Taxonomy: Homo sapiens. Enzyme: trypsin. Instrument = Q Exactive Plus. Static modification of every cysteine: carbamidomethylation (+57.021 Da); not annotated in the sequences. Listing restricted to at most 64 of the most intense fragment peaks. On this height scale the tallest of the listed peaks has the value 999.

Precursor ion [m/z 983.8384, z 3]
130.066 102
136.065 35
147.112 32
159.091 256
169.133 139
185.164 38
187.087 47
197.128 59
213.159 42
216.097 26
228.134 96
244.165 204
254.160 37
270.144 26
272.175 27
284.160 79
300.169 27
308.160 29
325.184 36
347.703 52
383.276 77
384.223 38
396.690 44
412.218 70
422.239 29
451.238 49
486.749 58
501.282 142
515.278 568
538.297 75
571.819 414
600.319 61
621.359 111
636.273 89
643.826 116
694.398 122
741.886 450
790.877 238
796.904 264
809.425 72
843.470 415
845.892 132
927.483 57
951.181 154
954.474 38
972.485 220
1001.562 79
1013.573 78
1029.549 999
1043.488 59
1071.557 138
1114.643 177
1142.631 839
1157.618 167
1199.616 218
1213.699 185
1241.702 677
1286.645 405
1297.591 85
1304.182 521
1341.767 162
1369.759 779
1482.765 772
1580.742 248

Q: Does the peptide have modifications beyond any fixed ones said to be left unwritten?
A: Yes, the peptide bears phosphorylation on S24.

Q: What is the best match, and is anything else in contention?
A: LIRPEYAWIVQPVSGAVYDRPGAS[Phospho]PK, probability 99%

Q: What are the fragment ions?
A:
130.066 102 ?
136.065 35 ?
147.112 32 y1+
159.091 256 imm(W)
169.133 139 PV-CO internal
185.164 38 IV-CO internal
187.087 47 ?
197.128 59 PV internal
213.159 42 IV internal
216.097 26 SGA internal
228.134 96 VQ internal
244.165 204 y2+
254.160 37 RP internal
270.144 26 ?
272.175 27 WI-CO internal
284.160 79 PVS internal
300.169 27 WI internal
308.160 29 ?
325.184 36 VQP internal
347.703 52 y7-H3PO4++
383.276 77 b3+
384.223 38 y4-H3PO4+
396.690 44 y7++
412.218 70 QPVS internal
422.239 29 b7++
451.238 49 ?
486.749 58 y9-H3PO4++
501.282 142 ?
515.278 568 b8++
538.297 75 y6-H3PO4+
571.819 414 b9++
600.319 61 ?
621.359 111 b10++
636.273 89 y6+
643.826 116 y13-H3PO4++
694.398 122 y7-H3PO4+
741.886 450 y15-H3PO4++
790.877 238 y15++
796.904 264 ?
809.425 72 y8-H3PO4+
843.470 415 b7+
845.892 132 y16-H2O++
927.483 57 ?
951.181 154 parent-H3PO4+++
954.474 38 ?
972.485 220 y9-H3PO4+
1001.562 79 ?
1013.573 78 ?
1029.549 999 b8+
1043.488 59 ?
1071.557 138 y10-H3PO4+
1114.643 177 a9+
1142.631 839 b9+
1157.618 167 b20++
1199.616 218 y12-H3PO4+
1213.699 185 a10+
1241.702 677 b10+
1286.645 405 y13-H3PO4+
1297.591 85 y12+
1304.182 521 ?
1341.767 162 a11+
1369.759 779 b11+
1482.765 772 y15-H3PO4+
1580.742 248 y15+

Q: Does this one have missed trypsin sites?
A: No, none.

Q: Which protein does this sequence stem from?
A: Nuclear pore complex protein Nup160 (NUP160, Q12769), residues 1134 to 1159.